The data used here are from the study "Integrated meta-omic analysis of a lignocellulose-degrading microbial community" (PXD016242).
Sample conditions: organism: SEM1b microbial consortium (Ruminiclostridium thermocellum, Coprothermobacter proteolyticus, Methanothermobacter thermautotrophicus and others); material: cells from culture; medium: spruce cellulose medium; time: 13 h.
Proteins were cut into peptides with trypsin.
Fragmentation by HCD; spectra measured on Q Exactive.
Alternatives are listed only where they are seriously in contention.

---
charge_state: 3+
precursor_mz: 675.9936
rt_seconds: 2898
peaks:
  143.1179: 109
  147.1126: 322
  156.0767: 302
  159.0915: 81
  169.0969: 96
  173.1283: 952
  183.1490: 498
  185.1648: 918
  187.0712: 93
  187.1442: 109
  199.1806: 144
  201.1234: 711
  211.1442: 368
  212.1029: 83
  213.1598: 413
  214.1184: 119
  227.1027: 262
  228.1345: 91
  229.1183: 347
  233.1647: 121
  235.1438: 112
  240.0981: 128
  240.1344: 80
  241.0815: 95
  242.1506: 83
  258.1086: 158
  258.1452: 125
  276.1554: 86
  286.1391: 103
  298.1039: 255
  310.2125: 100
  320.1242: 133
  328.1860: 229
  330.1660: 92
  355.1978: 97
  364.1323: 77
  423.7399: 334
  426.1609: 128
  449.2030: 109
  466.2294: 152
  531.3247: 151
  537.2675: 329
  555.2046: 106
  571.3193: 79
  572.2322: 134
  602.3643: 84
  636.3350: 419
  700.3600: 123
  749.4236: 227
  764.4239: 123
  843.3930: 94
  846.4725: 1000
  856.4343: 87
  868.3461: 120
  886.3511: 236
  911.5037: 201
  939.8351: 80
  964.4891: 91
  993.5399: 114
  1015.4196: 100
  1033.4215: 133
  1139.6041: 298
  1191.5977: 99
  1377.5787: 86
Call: QGEQEQADFFPIVAW(kyn)EK, probability 75%; else QEGQEQADFFPIVAW(kyn)EK, probability 10%
Observed mass: 2024.959 Da
Ions assigned (first sequence):
| m/z | ion |
|---|---|
| 147.1126 | y1 |
| 159.0915 | imm. W |
| 258.1452 | y2-H2O |
| 276.1554 | y2 |
| 298.1039 | b3-NH3 |
| 310.2125 | int PIV |
| 423.7399 | y7²⁺ |
| 426.1609 | b4-NH3 |
| 449.2030 | y3-NH3 |
| 466.2294 | y3 |
| 537.2675 | y4 |
| 555.2046 | b5-NH3 |
| 572.2322 | b5 |
| 636.3350 | y5 |
| 749.4236 | y6 |
| 846.4725 | y7 |
| 868.3461 | b8-H2O |
| 886.3511 | b8 |
| 993.5399 | y8 |
| 1015.4196 | b9-H2O |
| 1033.4215 | b9 |